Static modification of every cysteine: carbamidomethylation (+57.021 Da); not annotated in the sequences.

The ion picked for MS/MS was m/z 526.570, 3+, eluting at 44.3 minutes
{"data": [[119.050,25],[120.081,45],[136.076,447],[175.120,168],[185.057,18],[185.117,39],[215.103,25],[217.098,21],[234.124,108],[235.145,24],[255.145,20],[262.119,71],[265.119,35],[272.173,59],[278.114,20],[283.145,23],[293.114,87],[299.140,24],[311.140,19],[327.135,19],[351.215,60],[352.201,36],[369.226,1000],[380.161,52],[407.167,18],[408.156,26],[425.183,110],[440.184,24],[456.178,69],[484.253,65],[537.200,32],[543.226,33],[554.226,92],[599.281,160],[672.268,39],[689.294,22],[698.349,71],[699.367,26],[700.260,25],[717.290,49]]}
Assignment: NFYEYYVDDPPR (confidence 99%)
Modifications: none | Molecular formula: C74H96N16O23 | Calculated mass: 1576.6834 Da | Matched intensity: 92% | Bond coverage: 10 of 11 | From protein: GTP cyclohydrolase 1 feedback regulatory protein (GCHFR, P30047) | Residues: 43-54 | Species: Homo sapiens | Observed mass: 1576.688 Da | Residues the ladder does not order: N1-F2
Peak labels:
  175.12 y1
  272.17 y2
  369.23 y3
  185.12 y3++
  484.25 y4
  599.28 y5
  698.35 y6
  262.12 b2
  425.18 b3
  554.23 b4
  717.29 b5
  255.15 y2-NH3
  351.22 y3-H2O
  352.20 y3-NH3
  408.16 b3-NH3
  537.20 b4-NH3
  700.26 b5-NH3
  234.12 a2
  689.29 a5
  215.10 int VD
  265.12 int YE-CO
  283.15 int FY-CO
  293.11 int YE
  299.14 int YY-CO
  311.14 int FY
  327.14 int YY
  440.18 int FYE
  456.18 int YEY
  120.08 imm F
  136.08 imm Y

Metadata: The sample originates from Homo sapiens. The experiment used HCD for fragmentation.